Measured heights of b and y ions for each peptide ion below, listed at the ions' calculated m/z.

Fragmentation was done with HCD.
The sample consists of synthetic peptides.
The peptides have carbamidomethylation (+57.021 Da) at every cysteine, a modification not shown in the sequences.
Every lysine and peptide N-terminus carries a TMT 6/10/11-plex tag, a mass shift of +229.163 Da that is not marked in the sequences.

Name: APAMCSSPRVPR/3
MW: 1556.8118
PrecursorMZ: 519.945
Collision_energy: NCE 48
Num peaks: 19
175.119 55 y1
186.124 3 y3²⁺
272.172 31 y2
301.207 76 b1
312.701 6 y5²⁺
356.217 2 y6²⁺
371.240 12 y3
398.260 15 b2
399.733 3 y7²⁺
469.297 100 b3
545.268 4 y9²⁺
580.787 5 y10²⁺
594.297 2 b9²⁺
600.338 25 b4
624.394 2 y5
629.313 15 y11²⁺
760.368 4 b5
798.458 2 y7
958.489 3 y8

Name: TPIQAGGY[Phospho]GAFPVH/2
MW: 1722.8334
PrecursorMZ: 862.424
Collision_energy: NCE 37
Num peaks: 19
156.077 100 y1
255.145 9 y2
331.218 25 b1
352.198 36 y3
428.271 1 b2
499.266 6 y4
541.355 12 b3
627.325 1 y6
669.413 16 b4
740.450 13 b5
797.472 6 b6
854.493 6 b7
984.398 1 y9
1055.435 1 y10
1097.523 2 b8
1154.544 4 b9
1225.582 10 b10
1372.650 7 b11
1393.630 2 y13

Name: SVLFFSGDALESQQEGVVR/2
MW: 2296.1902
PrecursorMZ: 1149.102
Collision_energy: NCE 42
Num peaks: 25
175.119 37 y1
274.187 5 y2
317.202 100 b1
373.256 2 y3
416.271 89 b2
430.277 34 y4
529.355 70 b3
559.320 5 y5
676.423 36 b4
687.378 4 y6
815.437 4 y7
823.492 11 b5
902.469 17 y8
910.524 4 b6
967.545 1 b7
1031.512 3 y9
1082.572 12 b8
1144.596 3 y10
1153.609 7 b9
1215.633 24 y11
1266.693 2 b10
1330.660 1 y12
1387.681 2 y13
1474.713 4 y14
1621.782 1 y15